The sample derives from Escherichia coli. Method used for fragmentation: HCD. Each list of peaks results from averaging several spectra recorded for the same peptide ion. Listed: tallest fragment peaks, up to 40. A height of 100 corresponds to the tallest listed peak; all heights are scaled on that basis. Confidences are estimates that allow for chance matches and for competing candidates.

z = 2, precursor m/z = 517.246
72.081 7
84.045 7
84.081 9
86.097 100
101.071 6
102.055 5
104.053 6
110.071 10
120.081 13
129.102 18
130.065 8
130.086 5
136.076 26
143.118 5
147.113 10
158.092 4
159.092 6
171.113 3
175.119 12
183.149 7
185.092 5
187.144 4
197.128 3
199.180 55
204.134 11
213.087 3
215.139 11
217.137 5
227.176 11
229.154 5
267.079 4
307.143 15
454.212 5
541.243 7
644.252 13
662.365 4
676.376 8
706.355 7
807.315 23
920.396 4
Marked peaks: y1 (147.11), y2 (204.13), y3 (307.14), y4 (454.21), y5 (541.24), y6 (644.25), y7 (807.32), y8 (920.40), b2 (227.18), y1-H2O (129.10), y1-NH3 (130.09), a2 (199.18), int. YC (267.08), immonium K-NH3 (84.08), immonium L/I (86.10), immonium F (120.08), immonium Y (136.08)
Peptide: LLYCSFCGK [secure, 99%]
Mods: none; Chemical formula: C47H72N10O12S2; Theoretical neutral mass: 1032.4773 Da; Matched intensity: 70%; Bond coverage: 8 of 8; Protein: ATP-dependent Clp protease ATP-binding subunit ClpX (clpX, P0A6H1); Residues: 12-20